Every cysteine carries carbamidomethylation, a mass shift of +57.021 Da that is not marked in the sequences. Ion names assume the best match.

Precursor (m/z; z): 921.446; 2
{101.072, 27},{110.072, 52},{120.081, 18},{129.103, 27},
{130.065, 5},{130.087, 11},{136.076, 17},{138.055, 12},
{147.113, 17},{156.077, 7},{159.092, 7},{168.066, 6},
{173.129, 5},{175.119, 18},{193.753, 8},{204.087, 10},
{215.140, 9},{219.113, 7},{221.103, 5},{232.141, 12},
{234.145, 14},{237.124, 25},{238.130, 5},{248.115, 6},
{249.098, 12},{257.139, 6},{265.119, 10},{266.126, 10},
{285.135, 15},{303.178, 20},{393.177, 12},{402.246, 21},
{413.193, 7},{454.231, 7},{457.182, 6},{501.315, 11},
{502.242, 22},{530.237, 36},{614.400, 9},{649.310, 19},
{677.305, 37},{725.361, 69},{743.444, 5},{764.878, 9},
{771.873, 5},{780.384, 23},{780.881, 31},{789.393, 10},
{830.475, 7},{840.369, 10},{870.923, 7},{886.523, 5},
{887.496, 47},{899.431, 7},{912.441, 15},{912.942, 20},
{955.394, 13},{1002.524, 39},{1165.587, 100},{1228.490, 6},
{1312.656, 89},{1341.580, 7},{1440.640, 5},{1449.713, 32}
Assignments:
101.072 Imm-Q
110.072 Imm-H
120.081 Imm-F
136.076 Imm-Y
175.119 y1
232.141 y2
237.124 a2
238.130 int. QH-CO
257.139 int. HF-CO
265.119 b2
266.126 int. QH
285.135 int. HF
303.178 y3
393.177 b3
402.246 y4
413.193 int. QHF
501.315 y5
502.242 a4
530.237 b4
614.400 y6
649.310 a5
677.305 b5
725.361 y13^2+
743.444 y7
780.384 y14-H2O^2+
780.881 y14-NH3^2+
789.393 y14^2+
830.475 y8
840.369 b6
870.923 y15^2+
887.496 y9
912.441 prec-H2O^2+
912.942 prec-H2O^2+ isotope
955.394 b7
1002.524 y10
1165.587 y11
1228.490 b10
1312.656 y12
1341.580 b11
1440.640 b12
1449.713 y13
Best match: TYQHFYDGSEIVVAGR (secure, 99%)
PTMs: none
Formula: C83H120N22O26
Monoisotopic mass: 1840.8744 Da
Explained intensity: 82%
Cleavages seen: 15 of 15
Protein: Inter-alpha-trypsin inhibitor heavy chain H3 (ITIH3, Q06033)

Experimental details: The sample under study is from Homo sapiens. Sample conditions: material: blood plasma. Fragmentation type: HCD.